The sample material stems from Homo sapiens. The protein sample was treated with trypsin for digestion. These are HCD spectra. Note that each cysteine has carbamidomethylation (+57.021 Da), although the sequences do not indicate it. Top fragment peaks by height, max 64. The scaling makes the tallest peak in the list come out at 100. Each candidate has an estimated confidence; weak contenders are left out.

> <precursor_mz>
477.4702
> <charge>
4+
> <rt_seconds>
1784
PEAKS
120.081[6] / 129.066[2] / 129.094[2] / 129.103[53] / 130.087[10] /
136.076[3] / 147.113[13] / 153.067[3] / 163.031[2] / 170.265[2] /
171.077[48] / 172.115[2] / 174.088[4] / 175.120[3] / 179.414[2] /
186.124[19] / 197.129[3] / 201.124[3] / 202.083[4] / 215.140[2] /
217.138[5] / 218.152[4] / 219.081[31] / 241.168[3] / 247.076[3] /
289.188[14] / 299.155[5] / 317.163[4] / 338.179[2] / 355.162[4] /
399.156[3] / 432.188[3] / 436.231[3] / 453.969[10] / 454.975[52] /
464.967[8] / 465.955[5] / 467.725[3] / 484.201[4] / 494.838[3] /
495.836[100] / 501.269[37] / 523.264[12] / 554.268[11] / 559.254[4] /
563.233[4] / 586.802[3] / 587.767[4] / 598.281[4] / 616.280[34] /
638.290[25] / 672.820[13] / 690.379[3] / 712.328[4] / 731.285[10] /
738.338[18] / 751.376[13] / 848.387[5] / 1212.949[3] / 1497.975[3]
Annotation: 129.103 = y1-H2O | 130.087 = y1-NH3 | 147.113 = y1 | 201.124 = y2-NH3 | 218.152 = y2 | 219.081 = a2 | 247.076 = b2 | 289.188 = y3 | 317.163 = internal MGK | 355.162 = internal PDAA | 501.269 = y5 | 554.268 = y16+++ | 559.254 = y10++ | 563.233 = b5 | 587.767 = y11++ | 598.281 = y6-H2O | 616.280 = y12++ | 672.820 = y13++ | 738.338 = y14++
Best candidate: DMGKMLGGDEEKDPDAAK (near certain)
Formula: C77H127N21O31S2; Precursor mass error: +3.6 ppm; Matched intensity: 40%; Bond coverage: 10 of 17; Protein match: Complexin-1 (CPLX1, O14810); Protein positions: 15-32; Protein's organism: Homo sapiens; Order not shown by the fragments: D1-M2, G3-K4, D9-D13, P14-D15